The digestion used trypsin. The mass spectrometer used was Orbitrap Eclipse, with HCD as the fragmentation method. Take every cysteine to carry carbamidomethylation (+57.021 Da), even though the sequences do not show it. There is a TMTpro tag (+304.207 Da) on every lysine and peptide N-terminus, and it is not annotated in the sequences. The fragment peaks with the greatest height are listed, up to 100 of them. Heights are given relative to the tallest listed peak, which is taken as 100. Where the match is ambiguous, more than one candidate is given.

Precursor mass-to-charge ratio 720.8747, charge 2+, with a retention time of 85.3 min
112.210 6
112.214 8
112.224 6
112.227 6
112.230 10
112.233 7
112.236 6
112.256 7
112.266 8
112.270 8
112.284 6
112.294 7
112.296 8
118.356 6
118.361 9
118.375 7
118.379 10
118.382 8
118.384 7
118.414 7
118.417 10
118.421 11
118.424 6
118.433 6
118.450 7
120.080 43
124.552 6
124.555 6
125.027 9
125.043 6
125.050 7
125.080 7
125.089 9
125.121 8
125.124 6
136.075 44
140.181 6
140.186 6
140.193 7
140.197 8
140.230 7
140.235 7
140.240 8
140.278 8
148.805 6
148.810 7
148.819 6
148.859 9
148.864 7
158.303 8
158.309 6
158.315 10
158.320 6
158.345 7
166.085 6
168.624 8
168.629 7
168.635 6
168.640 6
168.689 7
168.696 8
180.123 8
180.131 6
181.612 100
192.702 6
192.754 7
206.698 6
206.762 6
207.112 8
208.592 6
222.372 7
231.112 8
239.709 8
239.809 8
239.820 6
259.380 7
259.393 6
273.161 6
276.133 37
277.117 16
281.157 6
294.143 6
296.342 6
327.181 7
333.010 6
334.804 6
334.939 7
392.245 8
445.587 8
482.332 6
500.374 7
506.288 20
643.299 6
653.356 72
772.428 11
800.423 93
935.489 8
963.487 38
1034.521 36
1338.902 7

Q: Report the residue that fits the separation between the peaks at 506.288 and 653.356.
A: Peak-to-peak difference 147.068; matches phenylalanine (F), residue mass 147.068.

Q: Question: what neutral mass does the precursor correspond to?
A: 1439.735 Da [(m/z − 1.00728) × 2].

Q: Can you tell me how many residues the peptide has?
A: 9 residues long.

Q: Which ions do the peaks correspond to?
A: immonium F (120.080) | immonium Y (136.075) | y1 (166.085) | y2-H2O (276.133) | y2-NH3 (277.117) | y2 (294.143) | b1 (392.245) | b2 (506.288) | b3 (653.356) | a4 (772.428) | b4 (800.423) | a5 (935.489) | b5 (963.487) | b6 (1034.521)

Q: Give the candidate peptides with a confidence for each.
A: SNFFYAIQF 0.99

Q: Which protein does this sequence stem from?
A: Structural maintenance of chromosomes protein 3 (SMC3, Q9UQE7), residues 39 to 47.

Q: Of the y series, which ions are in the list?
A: y1 and y2.

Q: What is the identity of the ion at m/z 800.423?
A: The ion b4 accounts for m/z 800.423: the first 4 residues (SNFF), charge 1+.

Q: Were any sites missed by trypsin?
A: It has none.